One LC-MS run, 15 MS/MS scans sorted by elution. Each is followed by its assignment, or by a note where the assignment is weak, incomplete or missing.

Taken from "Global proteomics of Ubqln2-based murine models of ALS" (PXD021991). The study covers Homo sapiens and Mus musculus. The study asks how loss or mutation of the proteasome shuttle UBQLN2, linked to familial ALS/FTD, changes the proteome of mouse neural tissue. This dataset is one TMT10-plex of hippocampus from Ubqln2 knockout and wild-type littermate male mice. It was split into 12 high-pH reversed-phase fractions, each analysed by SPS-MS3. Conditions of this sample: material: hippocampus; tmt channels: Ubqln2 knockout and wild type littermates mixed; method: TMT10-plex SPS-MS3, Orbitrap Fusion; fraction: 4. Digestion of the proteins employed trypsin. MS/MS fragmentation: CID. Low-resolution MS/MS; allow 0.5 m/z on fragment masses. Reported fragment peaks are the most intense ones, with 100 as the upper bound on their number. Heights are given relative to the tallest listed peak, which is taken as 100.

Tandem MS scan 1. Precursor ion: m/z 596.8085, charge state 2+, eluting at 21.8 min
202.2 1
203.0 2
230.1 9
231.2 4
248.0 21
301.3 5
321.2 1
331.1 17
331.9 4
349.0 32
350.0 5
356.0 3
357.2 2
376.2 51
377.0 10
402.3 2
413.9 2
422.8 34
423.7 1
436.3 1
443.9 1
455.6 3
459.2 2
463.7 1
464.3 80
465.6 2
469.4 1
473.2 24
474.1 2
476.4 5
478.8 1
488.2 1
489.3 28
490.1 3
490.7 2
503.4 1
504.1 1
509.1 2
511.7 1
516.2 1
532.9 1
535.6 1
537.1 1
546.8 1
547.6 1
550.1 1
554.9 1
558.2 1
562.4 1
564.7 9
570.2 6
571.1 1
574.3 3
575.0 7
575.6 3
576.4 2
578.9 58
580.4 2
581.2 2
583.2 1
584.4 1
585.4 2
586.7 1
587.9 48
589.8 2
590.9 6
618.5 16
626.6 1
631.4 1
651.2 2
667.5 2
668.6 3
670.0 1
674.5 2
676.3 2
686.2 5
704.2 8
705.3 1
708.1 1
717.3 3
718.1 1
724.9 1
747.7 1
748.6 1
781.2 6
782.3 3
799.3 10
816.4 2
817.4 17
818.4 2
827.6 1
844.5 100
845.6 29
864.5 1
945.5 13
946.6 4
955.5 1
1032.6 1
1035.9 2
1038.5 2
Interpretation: C(+57.02)STPEEIK(+229.16)
Match probability: 99%
Alternatives: nothing close
Assignments:
y1: 376.2
y2: 489.3
y3: 618.5
y5: 844.5
y5^2: 422.8
y6: 945.5
y6^2: 473.2
b2: 248.0
b3: 349.0
b5: 575.0
b6: 704.2
b7: 817.4
y6-H2O^2: 464.3
b2-H2O: 230.1
b3-H2O: 331.1
b6-H2O: 686.2
b7-H2O: 799.3
p-H2O^2: 587.9
y1 M+1: 377.0
b6 M+1: 705.3
b7 M+1: 818.4
y5 M+1: 845.6
y6 M+1: 946.6

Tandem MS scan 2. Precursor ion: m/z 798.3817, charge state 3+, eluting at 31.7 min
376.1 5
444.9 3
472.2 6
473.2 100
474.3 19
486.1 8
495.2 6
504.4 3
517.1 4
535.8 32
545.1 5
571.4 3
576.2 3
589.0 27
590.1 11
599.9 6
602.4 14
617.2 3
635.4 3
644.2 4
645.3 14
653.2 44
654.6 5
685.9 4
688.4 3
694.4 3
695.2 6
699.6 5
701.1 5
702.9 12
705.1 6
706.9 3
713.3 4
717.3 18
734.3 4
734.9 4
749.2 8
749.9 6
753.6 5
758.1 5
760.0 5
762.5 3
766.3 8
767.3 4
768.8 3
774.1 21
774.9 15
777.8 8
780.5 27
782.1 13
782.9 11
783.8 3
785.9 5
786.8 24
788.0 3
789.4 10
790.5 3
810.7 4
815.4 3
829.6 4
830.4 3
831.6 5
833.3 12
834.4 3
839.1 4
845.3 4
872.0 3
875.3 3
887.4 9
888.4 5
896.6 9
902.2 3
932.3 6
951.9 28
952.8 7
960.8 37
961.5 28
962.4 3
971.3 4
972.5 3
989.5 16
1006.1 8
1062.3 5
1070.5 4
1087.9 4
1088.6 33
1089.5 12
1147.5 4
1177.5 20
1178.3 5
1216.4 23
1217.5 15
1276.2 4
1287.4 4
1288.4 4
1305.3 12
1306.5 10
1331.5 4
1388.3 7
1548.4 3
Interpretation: (+229.16)-SEAGAEGGTVQN(+0.98)GC(+57.02)QDEPK(+229.16)
Match probability: 98%
Alternatives: nothing close
Assignments:
y1: 376.1
y2: 473.2
y3: 602.4
y4: 717.3
y5: 845.3
y7: 1062.3
y8: 1177.5
y9: 1305.3
y9^2: 653.2
y10^2: 702.9
y12^2: 782.1
b3: 517.1
b5: 645.3
b9: 989.5
b10: 1088.6
b11: 1216.4
b12: 1331.5
b16^2: 896.6
b17^2: 960.8
b10-H2O^2: 535.8
b16-H2O^2: 887.4
b17-H2O^2: 951.9
y2 M+1: 474.3
b10 M+1: 1089.5
y8 M+1: 1178.3
b11 M+1: 1217.5
y9 M+1: 1306.5

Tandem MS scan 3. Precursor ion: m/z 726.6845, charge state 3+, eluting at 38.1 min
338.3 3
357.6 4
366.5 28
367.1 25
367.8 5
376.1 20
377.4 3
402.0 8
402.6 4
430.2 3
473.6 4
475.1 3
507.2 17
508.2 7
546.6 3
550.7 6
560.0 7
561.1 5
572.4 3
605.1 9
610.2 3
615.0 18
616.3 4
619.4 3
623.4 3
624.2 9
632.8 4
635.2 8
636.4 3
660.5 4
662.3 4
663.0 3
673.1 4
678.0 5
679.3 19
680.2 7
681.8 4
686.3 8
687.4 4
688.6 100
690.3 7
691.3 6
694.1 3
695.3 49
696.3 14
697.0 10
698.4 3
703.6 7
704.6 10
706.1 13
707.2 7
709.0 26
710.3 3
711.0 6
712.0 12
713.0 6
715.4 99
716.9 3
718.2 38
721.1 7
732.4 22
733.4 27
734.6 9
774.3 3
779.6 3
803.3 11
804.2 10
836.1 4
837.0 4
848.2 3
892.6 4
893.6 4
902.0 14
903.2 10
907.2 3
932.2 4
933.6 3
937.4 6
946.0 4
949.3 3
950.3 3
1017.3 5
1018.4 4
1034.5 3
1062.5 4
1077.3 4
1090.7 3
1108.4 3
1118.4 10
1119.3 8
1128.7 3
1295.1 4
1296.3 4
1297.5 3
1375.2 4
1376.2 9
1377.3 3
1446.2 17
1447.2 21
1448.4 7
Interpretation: (+229.16)-GQN(+0.98)DEENTQEAPQMK(+229.16)
Match probability: 75%
Alternatives: (+229.16)-GQ(+0.98)NDEENTQEAPQMK(+229.16) (15%)
The fragments leave the site open.
Assignments for the first candidate:
y1: 376.1
y2: 507.2
y3: 635.2
y4: 732.4
y4^2: 366.5
y5: 803.3
y5^2: 402.0
y6: 932.2
b5: 774.3
b7: 1017.3
b8: 1118.4
b9^2: 624.2
b10^2: 688.6
b14^2: 902.0
b10-H2O^2: 679.3
y2 M+1: 508.2
y3 M+1: 636.4
b7 M+1: 1018.4
b8 M+1: 1119.3

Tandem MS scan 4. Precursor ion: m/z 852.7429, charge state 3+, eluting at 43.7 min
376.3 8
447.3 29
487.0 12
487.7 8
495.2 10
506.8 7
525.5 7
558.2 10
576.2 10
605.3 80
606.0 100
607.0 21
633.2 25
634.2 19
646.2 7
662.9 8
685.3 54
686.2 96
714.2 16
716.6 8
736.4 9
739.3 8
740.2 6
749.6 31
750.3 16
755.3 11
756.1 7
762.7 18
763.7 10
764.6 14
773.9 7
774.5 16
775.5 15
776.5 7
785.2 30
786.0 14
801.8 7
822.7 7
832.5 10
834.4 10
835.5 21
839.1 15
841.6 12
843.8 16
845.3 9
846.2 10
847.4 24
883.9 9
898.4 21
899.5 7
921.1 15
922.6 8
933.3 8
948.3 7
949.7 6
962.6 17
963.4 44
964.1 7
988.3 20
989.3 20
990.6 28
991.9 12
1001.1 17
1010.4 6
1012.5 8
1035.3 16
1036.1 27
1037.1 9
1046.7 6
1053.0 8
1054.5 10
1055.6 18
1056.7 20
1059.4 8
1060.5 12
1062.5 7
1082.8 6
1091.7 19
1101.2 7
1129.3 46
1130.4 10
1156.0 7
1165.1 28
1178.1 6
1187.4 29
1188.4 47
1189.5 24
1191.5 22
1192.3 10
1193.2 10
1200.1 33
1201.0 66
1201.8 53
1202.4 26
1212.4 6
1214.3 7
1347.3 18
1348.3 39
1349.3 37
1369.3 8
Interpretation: (+229.16)-AGEASAESTGAADGAAPEEGEAK(+229.16) with a sodium ion in place of a proton (+21.982 Da) (unlocalised)
Match probability: 40%
Alternatives: nothing close
Assignments:
y1: 376.3
y2: 447.3
y3: 576.2
y4: 633.2
y7: 988.3
y8: 1059.4
y10: 1187.4
y11^2: 662.9
y17^2: 921.1
y20^2: 1035.3
b3: 487.0
b4: 558.2
b7: 845.3
b13: 1369.3
b13^2: 685.3
b15^2: 749.6
b16^2: 785.2
b19^2: 962.6
b21^2: 1055.6

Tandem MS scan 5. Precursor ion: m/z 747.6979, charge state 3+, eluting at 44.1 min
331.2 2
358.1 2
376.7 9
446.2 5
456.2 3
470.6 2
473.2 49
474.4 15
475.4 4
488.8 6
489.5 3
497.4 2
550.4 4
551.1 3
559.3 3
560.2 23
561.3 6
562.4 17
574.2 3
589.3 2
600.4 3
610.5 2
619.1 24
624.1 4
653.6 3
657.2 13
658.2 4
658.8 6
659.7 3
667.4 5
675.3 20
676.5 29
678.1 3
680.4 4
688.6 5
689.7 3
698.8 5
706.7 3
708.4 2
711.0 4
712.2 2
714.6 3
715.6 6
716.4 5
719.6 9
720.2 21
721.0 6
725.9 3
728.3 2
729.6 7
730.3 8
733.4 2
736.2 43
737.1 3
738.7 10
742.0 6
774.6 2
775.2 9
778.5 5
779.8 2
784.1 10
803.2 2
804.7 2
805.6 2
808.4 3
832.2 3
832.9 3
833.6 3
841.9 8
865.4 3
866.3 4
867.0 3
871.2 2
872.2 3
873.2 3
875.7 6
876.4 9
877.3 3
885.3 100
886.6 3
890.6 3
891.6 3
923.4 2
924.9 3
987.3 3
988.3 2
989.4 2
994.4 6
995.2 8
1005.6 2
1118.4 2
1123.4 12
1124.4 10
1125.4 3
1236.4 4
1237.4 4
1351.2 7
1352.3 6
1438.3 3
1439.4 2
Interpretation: (+229.16)-SASSDTSEELN(+0.98)SQDSPK(+229.16)
Match probability: 95%
Alternatives: nothing close
Assignments:
y2: 473.2
y3: 560.2
y4: 675.3
y8: 1118.4
b7: 865.4
b8: 994.4
b9: 1123.4
b9^2: 562.4
b10: 1236.4
b10^2: 619.1
b11^2: 676.5
b12^2: 720.2
b13^2: 784.1
b15^2: 885.3
y2-NH3: 456.2
y4-H2O: 657.2
y7-H2O: 987.3
b13-H2O^2 or b13-NH3^2: 775.2
b15-NH3^2 or b15-H2O^2: 876.4
y2 M+1: 474.4
y3 M+1: 561.3
y4-H2O M+1: 658.2
b9 M+1: 1124.4

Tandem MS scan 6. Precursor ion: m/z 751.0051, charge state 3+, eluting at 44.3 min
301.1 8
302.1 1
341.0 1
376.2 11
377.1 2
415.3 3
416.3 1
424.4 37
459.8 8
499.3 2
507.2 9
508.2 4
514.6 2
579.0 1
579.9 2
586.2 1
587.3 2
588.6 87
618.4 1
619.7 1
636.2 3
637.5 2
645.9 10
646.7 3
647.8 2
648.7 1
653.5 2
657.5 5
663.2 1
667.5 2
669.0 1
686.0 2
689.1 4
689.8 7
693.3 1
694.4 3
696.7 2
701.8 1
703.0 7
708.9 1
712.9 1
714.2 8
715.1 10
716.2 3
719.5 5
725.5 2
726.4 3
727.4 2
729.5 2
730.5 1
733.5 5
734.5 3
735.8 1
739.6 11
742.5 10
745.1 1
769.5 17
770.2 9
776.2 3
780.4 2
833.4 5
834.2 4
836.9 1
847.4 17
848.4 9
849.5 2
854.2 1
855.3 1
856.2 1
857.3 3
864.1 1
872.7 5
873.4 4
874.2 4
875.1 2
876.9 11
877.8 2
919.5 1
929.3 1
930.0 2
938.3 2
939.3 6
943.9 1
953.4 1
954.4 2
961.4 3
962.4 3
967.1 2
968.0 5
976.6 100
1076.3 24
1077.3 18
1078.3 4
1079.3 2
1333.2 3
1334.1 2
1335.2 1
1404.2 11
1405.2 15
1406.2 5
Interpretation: NSVPTSQC(+57.02)SDPC(+57.02)APNEMK(+229.16)
Match probability: 99%
Alternatives: nothing close
Assignments:
y1: 376.2
y2: 507.2
y3: 636.2
y5: 847.4
y5^2: 424.4
y6^2: 459.8
y8^2: 588.6
y9^2: 645.9
y11^2: 769.5
y12^2: 833.4
y13^2: 876.9
b3: 301.1
b7: 714.2
b8: 874.2
b9: 961.4
b10: 1076.3
b16^2: 872.7
b8-NH3: 857.3
b14-H2O^2: 742.5
y1 M+1: 377.1
y2 M+1: 508.2
y5 M+1: 848.4
b8 M+1: 875.1
b9 M+1: 962.4
b10 M+1: 1077.3

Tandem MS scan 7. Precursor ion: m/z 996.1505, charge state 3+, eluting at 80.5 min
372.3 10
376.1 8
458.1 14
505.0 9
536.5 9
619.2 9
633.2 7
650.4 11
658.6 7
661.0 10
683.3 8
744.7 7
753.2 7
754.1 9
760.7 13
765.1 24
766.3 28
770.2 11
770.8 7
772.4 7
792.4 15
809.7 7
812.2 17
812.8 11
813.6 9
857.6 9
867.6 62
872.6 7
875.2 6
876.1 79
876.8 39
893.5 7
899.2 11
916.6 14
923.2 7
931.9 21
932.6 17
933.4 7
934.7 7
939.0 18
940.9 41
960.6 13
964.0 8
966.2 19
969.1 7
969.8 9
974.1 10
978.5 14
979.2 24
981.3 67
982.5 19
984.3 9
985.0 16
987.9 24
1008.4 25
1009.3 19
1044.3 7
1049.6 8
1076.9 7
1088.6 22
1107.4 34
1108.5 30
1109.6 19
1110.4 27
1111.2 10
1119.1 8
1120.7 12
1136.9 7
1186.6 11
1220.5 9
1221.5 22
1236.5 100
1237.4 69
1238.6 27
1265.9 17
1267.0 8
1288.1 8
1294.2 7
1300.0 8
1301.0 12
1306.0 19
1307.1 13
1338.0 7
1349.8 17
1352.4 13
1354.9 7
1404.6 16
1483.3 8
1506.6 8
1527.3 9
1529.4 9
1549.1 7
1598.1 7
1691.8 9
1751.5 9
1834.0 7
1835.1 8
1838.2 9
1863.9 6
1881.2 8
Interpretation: (+229.16)-VEPQEPVVEPATENQESEN(+0.98)NC(+57.02)K(+229.16)
Match probability: 95%
Alternatives: nothing close
Assignments:
y1: 376.1
y3: 650.4
y4: 765.1
y6: 981.3
y7: 1110.4
y9: 1352.4
y13^2: 876.1
b2: 458.1
b4: 683.3
b5: 812.2
b7: 1008.4
b8: 1107.4
b9: 1236.5
b11: 1404.6
b12^2: 753.2
b14^2: 875.2
b15^2: 939.0
b21^2: 1306.0
y3-NH3: 633.2
y8-H2O: 1220.5
y6 M+1: 982.5
b7 M+1: 1009.3
b8 M+1: 1108.5
b9 M+1: 1237.4

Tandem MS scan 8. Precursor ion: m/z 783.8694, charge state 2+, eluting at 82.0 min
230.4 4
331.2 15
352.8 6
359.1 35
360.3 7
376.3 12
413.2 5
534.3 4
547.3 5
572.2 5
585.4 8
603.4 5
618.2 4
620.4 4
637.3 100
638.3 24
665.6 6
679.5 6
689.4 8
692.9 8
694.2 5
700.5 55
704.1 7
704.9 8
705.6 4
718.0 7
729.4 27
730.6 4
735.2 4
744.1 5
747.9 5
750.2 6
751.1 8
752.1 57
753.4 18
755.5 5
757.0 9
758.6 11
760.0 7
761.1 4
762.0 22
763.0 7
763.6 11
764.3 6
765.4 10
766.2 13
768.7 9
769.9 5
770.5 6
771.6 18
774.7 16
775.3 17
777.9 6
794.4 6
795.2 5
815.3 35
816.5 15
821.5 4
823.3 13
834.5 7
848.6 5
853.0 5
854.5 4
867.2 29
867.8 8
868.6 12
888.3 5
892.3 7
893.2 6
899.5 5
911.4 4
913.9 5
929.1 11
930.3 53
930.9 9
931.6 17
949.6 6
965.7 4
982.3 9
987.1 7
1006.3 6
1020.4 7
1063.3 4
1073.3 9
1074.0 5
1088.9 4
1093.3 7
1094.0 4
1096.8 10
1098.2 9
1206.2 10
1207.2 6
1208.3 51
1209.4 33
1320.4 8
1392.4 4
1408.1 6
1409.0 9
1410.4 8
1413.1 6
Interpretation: (+229.16)-EPEDN(+0.98)DYLWR
Match probability: 99%
Alternatives: nothing close
Assignments:
y4: 637.3
y5: 752.1
y6: 867.2
y7: 982.3
y9: 1208.3
b1: 359.1
b3: 585.4
b4: 700.5
b5: 815.3
b6: 930.3
b9: 1392.4
y5-NH3: 735.2
a1: 331.2
p-H2O^2: 774.7
y4 M+1: 638.3
b5 M+1: 816.5
y9 M+1: 1209.4

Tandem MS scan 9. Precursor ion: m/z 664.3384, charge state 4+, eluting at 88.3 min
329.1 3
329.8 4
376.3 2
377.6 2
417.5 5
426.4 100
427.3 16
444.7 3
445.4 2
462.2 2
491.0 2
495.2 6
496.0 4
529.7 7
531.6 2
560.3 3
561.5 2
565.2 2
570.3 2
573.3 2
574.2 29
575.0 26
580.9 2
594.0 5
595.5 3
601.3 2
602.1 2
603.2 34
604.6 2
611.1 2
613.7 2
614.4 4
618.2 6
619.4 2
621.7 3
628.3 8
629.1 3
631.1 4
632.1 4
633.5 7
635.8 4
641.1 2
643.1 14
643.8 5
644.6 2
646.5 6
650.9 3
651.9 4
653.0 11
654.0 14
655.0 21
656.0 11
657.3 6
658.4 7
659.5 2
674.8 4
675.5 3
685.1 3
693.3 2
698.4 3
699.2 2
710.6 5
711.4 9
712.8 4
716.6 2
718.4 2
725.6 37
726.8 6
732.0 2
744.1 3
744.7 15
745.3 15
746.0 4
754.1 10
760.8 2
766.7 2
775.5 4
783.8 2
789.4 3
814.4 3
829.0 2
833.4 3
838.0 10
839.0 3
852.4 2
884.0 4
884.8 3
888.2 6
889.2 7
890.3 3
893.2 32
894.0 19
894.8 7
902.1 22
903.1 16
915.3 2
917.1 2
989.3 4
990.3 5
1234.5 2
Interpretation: (+229.16)-EDLSDVTDEDTGPAQPPPPSK(+229.16) with an M+1 precursor
Match probability: 98%
Alternatives: nothing close
Assignments:
y1: 376.3
y3: 560.3
y6^2: 426.4
y10^2: 603.2
y12^2: 711.4
b5: 789.4
b11^2: 725.6
b12^2: 754.1
b14^2: 838.0
b15^2: 902.1
b12-H2O^2: 744.7
b15-H2O^2: 893.2

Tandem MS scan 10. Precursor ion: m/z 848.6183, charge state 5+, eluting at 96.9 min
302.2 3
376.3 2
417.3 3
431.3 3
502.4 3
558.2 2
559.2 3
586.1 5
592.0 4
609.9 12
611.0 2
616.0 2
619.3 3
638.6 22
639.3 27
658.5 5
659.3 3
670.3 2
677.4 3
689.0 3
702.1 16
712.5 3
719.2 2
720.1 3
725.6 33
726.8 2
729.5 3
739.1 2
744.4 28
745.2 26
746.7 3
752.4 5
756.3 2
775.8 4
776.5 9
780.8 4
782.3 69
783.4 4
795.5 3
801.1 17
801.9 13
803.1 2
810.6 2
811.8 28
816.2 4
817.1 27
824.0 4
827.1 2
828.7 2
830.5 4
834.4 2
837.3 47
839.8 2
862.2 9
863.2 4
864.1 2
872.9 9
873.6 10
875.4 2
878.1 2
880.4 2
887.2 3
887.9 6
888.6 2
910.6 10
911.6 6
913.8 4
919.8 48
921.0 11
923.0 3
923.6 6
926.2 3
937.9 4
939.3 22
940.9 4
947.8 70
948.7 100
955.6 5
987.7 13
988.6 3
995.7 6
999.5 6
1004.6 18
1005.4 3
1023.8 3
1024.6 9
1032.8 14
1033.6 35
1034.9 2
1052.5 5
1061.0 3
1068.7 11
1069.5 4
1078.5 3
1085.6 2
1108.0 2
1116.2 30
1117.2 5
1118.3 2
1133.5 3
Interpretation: (+229.16)-QAAAQPHTEIPEGITAEEAGIGDTPNQEDQAAGHVTQAR with an M+1 precursor
Match probability: 70%
Alternatives: nothing close
Assignments:
y9: 910.6
y16^2: 862.2
y17^2: 919.8
y18^2: 947.8
y19^2: 1004.6
y21^2: 1068.7
b10^2: 639.3
b14^2: 837.3
b17^2: 987.7
b20^2: 1116.2
y9 M+1: 911.6

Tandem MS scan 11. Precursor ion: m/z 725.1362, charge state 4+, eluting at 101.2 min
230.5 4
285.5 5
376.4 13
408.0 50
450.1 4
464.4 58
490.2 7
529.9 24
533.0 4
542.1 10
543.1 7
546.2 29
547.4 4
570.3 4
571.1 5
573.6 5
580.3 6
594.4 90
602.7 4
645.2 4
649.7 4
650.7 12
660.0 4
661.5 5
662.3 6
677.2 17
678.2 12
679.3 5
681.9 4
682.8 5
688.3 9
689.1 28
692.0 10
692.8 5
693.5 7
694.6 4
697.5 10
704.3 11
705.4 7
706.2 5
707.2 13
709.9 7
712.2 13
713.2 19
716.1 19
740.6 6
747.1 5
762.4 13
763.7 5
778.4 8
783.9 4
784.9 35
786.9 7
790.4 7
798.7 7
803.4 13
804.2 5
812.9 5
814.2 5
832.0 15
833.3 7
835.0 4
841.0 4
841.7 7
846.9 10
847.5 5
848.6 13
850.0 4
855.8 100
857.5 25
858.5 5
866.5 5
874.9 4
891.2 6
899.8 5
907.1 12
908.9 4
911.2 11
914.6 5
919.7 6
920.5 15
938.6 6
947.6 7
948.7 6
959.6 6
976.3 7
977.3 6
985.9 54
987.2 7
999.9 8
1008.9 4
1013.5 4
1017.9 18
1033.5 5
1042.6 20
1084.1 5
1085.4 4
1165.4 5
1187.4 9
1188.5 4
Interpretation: (+229.16)-SSSSVHLMEPQTTVVHN(+0.98)ATDGIK(+229.16)
Match probability: 80%
Alternatives: (+229.16)-SSSSVHLMEPQTTVVHNATDGIK(+229.16) with an M+1 precursor (10%)
Assignments for the first candidate:
y1: 376.4
y3: 546.2
y5: 762.4
y6: 833.3
y8: 1085.4
y14^2: 855.8
y15^2: 920.5
y16^2: 985.9
y17^2: 1042.6
y20^3: 803.4
b5: 677.2
b6: 814.2
b6^2: 408.0
b7^2: 464.4
b8^2: 529.9
b9: 1187.4
b9^2: 594.4
b14^2: 857.5
b15^2: 907.1
b16^3: 650.7
b17^3: 689.1
b20^3: 784.9
y14-H2O^2: 846.9
b14-H2O^2: 848.6
y3 M+1: 547.4
b9 M+1: 1188.5

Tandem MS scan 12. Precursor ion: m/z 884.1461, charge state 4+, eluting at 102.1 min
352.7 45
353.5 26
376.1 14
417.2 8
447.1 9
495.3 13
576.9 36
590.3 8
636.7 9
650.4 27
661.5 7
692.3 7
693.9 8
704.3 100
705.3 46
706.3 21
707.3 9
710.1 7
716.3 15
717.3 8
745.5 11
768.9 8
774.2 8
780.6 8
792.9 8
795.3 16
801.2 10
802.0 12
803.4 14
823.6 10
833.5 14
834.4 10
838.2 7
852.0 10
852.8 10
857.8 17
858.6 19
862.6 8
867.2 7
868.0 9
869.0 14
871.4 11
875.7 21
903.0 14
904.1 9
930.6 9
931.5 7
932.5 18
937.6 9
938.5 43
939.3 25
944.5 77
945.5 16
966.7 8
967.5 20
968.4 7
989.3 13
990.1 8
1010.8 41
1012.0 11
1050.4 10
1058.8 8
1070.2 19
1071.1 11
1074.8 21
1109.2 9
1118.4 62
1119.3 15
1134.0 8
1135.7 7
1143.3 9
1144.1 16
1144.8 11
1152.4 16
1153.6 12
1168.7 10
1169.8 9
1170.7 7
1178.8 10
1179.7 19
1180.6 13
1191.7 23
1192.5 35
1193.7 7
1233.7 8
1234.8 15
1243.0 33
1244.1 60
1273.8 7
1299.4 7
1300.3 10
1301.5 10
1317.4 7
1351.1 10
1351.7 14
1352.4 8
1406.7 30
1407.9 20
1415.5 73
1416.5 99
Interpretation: (+229.16)-EGTQASEGYFSQSQEEEFAQSEEPC(+57.02)AK(+229.16) plus a sodium ion in place of a proton (+21.982 Da), site not determined
Match probability: 90%
Alternatives: nothing close
Assignments:
y1: 376.1
y2: 447.1
y4: 704.3
y4^2: 352.7
y5: 833.5
y5^2: 417.2
y13^2: 903.0
y15^2: 1010.8
y16^2: 1074.8
y17^2: 1118.4
y18^2: 1191.7
y20^2: 1301.5
b5: 716.3
b6: 803.4
b7: 932.5
b8: 989.3
b9: 1152.4
b9^2: 576.9
b10: 1299.4
b22^2: 1351.1
b23^2: 1415.5
y3-NH3: 590.3
b9-NH3: 1135.7
b23-H2O^2: 1406.7
y4 M+1: 705.3
b5 M+1: 717.3
y5 M+1: 834.4
b8 M+1: 990.1
b9 M+1: 1153.6

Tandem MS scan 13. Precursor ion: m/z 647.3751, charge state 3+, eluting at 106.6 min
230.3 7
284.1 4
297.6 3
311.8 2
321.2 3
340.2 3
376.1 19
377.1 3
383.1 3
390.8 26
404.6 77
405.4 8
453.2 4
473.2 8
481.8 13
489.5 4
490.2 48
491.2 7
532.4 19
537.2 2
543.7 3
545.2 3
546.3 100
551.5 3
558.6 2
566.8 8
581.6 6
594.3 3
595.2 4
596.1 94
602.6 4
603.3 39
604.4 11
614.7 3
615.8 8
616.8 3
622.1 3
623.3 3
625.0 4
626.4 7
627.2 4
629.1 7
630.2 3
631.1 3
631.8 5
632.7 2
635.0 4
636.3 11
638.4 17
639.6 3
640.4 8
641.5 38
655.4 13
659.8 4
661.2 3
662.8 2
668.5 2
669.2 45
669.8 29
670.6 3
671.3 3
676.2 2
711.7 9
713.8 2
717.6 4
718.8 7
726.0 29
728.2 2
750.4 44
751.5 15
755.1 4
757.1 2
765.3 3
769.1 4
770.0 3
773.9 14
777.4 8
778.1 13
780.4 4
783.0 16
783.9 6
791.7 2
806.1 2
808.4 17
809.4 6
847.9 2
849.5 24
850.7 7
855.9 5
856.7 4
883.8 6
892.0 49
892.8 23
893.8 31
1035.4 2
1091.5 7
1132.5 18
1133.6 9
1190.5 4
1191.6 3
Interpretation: (+229.16)-REDGRFTVFLNK(+229.16)
Match probability: 90%
Alternatives: nothing close
Assignments:
y1: 376.1
y2: 490.2
y3: 603.3
y4: 750.4
y5: 849.5
y11^2: 778.1
b7: 1091.5
b7^2: 546.3
b8: 1190.5
b8^2: 596.1
b9^2: 669.2
b10^2: 726.0
b11^2: 783.0
y2-NH3: 473.2
b11-H2O^2: 773.9
p-H2O^3: 641.5
y1 M+1: 377.1
y2 M+1: 491.2
y3 M+1: 604.4
y4 M+1: 751.5
b8 M+1: 1191.6

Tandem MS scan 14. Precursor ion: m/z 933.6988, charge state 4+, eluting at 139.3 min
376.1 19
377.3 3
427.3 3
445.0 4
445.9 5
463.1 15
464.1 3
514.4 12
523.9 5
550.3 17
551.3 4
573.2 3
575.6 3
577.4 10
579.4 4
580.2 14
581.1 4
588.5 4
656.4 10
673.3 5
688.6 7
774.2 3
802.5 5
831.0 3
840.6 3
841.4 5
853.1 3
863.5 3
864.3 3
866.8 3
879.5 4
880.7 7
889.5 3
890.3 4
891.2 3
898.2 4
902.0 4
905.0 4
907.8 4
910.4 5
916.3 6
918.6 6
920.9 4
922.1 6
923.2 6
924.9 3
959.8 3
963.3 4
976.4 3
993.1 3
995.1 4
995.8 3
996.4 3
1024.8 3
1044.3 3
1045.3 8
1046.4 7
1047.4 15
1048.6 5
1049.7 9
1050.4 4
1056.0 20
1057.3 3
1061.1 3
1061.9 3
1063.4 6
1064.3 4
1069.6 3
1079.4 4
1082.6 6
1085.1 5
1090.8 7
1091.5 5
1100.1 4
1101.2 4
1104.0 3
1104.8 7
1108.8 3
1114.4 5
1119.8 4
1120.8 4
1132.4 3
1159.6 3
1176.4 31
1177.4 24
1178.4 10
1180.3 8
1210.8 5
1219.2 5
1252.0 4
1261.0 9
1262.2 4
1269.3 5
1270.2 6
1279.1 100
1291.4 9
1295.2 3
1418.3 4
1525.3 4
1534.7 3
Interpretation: (+229.16)-DQTVESSSLPMESQEEEATENSTLESLSSK(+229.16) with an M+1 precursor
Match probability: 80%
Alternatives: (+229.16)-DQTVESSSLPMESQEEEATEN(+0.98)STLESLSSK(+229.16) (10%)
The 1 Da shift has two readings: isotope or deamidation.
Assignments for the first candidate:
y1: 376.1
y2: 463.1
y3: 550.3
y17^2: 1056.0
b4: 673.3
b7: 976.4
b8: 1063.4
b9: 1176.4
y17-NH3^2 or y17-H2O^2: 1047.4
y1 M+1: 377.3
y2 M+1: 464.1
y3 M+1: 551.3
b8 M+1: 1064.3
b9 M+1: 1177.4

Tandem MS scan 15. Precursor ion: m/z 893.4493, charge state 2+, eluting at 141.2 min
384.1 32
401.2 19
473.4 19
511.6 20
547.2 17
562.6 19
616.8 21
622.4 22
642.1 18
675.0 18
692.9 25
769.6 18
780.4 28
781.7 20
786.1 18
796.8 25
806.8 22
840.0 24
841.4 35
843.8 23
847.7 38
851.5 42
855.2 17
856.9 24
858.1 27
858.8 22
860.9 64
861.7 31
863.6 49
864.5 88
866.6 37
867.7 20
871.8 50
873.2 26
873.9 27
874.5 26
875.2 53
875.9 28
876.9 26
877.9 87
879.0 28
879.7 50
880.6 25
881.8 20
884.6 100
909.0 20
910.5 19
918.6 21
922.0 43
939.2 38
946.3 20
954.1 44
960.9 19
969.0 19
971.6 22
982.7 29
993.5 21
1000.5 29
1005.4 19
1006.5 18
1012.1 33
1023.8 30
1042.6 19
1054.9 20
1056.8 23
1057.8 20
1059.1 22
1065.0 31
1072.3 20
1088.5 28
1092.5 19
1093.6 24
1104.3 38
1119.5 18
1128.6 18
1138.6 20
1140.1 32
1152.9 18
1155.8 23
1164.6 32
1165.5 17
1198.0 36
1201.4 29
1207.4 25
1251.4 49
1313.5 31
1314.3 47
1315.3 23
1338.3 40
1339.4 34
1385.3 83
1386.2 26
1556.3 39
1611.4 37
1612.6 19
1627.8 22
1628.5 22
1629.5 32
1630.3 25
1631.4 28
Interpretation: unknown